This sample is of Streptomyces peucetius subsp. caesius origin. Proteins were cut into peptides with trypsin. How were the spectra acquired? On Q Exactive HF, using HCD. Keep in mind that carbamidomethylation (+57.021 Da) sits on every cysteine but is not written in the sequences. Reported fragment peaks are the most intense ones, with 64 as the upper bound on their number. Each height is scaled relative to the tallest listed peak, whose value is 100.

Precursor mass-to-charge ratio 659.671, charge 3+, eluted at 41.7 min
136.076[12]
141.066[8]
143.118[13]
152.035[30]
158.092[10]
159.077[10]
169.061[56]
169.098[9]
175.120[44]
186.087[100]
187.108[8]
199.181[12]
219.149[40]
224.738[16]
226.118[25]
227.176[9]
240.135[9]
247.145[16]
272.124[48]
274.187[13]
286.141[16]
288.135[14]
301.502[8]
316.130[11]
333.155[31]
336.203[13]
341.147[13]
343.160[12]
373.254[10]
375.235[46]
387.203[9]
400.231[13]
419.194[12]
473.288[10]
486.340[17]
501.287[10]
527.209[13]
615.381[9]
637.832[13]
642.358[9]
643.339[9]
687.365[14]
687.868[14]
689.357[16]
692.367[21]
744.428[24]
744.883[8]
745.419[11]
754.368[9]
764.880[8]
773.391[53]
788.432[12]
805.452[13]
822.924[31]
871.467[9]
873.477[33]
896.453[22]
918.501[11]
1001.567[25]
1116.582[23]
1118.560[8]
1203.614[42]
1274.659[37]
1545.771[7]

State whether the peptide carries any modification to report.
None to report.

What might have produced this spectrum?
{"GQFVGDVASDKEEELVVR": "99%"}

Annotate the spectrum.
mz,ion
141.066,internal AS-H2O
158.092,a(2)+
159.077,internal AS
169.061,b(2)-NH3+
175.120,y(1)+
186.087,b(2)+
219.149,internal FV-CO
247.145,internal FV
272.124,internal VGD
274.187,y(2)+
286.141,internal DVA
316.130,b(3)-NH3+
333.155,b(3)+
343.160,internal GDVA
373.254,y(3)+
419.194,internal FVGD
486.340,y(4)+
501.287,y(8)++
615.381,y(5)+
637.832,y(11)++
687.365,y(12)++
687.868,y(12)++ iso1
744.428,y(6)+
744.883,y(13)++
764.880,y(14)-NH3++
773.391,y(14)++
822.924,y(15)++
873.477,y(7)+
896.453,y(16)++
1001.567,y(8)+
1116.582,y(9)+
1203.614,y(10)+
1274.659,y(11)+
1545.771,y(14)+

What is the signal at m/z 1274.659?
Identity of m/z 1274.659: y(11)+ - the last 11 residues (ASDKEEELVVR), charge 1+.